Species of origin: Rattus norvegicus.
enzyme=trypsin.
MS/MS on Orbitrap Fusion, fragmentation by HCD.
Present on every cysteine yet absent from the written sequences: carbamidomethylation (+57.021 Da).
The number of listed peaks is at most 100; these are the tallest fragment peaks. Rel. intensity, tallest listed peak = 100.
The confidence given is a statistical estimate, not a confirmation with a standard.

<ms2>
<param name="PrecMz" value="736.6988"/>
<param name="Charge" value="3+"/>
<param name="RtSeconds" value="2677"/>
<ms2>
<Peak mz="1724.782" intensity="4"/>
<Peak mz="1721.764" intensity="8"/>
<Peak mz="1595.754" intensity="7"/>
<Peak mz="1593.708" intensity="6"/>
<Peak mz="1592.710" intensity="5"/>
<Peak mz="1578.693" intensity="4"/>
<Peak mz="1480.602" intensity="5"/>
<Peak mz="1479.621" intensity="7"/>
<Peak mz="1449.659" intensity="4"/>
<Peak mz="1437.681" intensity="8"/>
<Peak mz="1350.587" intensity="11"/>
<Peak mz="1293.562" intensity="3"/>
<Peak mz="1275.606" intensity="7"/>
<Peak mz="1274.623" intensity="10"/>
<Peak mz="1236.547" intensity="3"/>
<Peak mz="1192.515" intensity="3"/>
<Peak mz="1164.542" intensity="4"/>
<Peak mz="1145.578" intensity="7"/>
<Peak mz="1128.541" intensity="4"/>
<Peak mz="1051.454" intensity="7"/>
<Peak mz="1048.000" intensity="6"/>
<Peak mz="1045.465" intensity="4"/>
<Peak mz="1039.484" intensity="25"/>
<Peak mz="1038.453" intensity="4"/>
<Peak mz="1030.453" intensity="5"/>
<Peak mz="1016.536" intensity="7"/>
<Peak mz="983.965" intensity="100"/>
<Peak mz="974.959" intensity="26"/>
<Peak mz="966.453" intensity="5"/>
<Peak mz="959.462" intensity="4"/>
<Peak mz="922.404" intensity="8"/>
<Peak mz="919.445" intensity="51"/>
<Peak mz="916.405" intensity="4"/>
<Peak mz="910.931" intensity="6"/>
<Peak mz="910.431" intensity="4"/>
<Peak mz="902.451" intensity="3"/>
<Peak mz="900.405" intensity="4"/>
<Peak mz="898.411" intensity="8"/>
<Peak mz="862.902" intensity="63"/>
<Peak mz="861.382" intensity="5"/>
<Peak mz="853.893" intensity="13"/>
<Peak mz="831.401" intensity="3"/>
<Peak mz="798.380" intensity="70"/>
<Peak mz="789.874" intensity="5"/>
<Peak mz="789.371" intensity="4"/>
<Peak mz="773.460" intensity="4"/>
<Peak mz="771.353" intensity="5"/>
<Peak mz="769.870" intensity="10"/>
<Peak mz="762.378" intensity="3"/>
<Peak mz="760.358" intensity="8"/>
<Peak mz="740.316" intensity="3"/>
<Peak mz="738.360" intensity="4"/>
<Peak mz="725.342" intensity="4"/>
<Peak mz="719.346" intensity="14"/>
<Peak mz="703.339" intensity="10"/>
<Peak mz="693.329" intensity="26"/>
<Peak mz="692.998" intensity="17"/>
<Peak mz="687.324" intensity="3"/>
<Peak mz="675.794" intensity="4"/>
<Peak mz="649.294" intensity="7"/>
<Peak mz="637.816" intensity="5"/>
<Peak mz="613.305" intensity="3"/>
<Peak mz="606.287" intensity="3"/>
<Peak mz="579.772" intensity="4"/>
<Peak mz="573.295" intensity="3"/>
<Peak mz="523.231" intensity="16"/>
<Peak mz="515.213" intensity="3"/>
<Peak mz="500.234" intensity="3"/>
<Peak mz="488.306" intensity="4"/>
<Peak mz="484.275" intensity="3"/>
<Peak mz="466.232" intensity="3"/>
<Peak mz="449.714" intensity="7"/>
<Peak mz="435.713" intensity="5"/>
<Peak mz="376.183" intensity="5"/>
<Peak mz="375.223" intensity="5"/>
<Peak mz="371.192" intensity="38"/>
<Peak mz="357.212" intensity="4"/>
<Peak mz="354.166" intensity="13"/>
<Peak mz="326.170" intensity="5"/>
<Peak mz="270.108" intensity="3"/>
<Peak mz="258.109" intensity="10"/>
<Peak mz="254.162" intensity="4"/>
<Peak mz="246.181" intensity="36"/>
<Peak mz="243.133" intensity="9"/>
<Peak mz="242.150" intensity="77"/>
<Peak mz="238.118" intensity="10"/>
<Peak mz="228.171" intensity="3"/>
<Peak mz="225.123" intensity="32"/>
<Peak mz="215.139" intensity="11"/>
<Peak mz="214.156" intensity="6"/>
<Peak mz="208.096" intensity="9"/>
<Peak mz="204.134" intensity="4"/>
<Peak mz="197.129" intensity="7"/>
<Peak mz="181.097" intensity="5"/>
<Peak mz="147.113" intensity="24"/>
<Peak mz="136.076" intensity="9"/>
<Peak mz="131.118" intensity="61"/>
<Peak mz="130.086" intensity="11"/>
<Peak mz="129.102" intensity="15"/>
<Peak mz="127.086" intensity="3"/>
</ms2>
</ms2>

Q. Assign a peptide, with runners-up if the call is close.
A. LQELEGTYEENERELEVK
How sure: 0.90

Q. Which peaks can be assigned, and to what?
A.
| m/z | ion |
|---|---|
| 129.102 | y1-H2O+ |
| 130.086 | y1-NH3+ |
| 136.076 | imm(Y) |
| 147.113 | y1+ |
| 214.156 | a2+ |
| 215.139 | int EL-CO |
| 225.123 | b2-NH3+ |
| 228.171 | y2-H2O+ |
| 242.150 | b2+ |
| 243.133 | int EL |
| 246.181 | y2+ |
| 258.109 | int QE |
| 354.166 | b3-NH3+ |
| 357.212 | y3-H2O+ |
| 371.192 | b3+ |
| 375.223 | y3+ |
| 484.275 | b4+ |
| 488.306 | y4+ |
| 500.234 | int QELE |
| 573.295 | y9++ |
| 637.816 | y10++ |
| 719.346 | y11++ |
| 769.870 | y12++ |
| 789.371 | y13-H2O++ |
| 789.874 | y13-NH3++ |
| 798.380 | y13++ |
| 853.893 | y14-H2O++ |
| 862.902 | y14++ |
| 910.431 | y15-H2O++ |
| 910.931 | y15-NH3++ |
| 919.445 | y15++ |
| 974.959 | y16-H2O++ |
| 983.965 | y16++ |
| 1016.536 | y8+ |
| 1039.484 | y17-NH3++ |
| 1048.000 | y17++ |
| 1145.578 | y9+ |
| 1274.623 | y10+ |
| 1437.681 | y11+ |
| 1595.754 | y13+ |
| 1724.782 | y14+ |

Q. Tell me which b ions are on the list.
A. b2, b3 and b4.

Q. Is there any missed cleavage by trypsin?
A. 1 altogether: after R13.

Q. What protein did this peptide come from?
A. Laminin subunit beta-2 (Lamb2, P15800), residues 1755 to 1772.

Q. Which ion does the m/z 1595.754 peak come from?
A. At m/z 1595.754 the ion is y13+, which denotes the last 13 residues (GTYEENERELEVK), charge 1+.